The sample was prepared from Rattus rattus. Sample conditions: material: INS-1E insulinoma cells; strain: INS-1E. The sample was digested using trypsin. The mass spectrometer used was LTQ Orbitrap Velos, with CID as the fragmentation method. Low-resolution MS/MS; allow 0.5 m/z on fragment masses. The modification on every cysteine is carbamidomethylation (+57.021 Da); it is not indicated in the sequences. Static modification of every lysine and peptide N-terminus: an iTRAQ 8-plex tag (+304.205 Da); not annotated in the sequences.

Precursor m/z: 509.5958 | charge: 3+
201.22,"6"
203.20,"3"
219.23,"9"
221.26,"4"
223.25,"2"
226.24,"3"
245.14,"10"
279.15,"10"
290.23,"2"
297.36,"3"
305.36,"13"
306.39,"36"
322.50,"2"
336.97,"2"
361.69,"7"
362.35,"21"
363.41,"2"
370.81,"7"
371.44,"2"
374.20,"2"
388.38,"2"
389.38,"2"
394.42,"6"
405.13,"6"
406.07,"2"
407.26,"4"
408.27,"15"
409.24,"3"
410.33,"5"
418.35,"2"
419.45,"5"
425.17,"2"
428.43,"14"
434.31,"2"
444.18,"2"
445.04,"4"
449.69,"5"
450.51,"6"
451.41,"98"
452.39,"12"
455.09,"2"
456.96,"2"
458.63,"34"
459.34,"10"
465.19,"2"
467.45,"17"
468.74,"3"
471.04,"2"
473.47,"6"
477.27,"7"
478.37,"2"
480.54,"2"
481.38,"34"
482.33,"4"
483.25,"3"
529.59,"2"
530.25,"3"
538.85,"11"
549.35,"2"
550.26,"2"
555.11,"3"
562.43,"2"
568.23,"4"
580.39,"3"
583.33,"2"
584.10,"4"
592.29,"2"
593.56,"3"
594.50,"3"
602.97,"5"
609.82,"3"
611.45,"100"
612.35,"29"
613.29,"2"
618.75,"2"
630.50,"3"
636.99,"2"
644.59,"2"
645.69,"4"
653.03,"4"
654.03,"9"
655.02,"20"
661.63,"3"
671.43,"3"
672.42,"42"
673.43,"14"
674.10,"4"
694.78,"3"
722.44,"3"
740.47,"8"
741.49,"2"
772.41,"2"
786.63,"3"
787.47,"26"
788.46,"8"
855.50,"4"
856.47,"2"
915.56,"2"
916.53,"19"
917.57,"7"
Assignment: GFYDECK, high, 95%
PTMs: only the fixed ones
Chemical formula: C54[13C]14H103N15[15N]2O20S
Calculated monoisotopic mass: 1525.7696 Da
Bond coverage: 5 of 6
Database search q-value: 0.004
Observed mass: 1525.766 Da
Cleavage: one end was not made by the enzyme
Fragment ions: 611.45 -> y2, 451.41 -> y1, 672.42 -> b3, 306.39 -> y2^2, 458.63 -> b5^2, 481.38 -> a2, 612.35 -> y2+i, 787.47 -> b4, 362.35 -> b1, 916.53 -> b5, 428.43 -> y4^2, 673.43 -> b3+i, 452.39 -> y1+i, 538.85 -> b6^2, 740.47 -> y3, 788.46 -> b4+i, 917.57 -> b5+i, 855.50 -> y4, 722.44 -> y3-18, 583.33 -> y6^2, 741.49 -> y3+i, 363.41 -> b1+i, 856.47 -> y4+i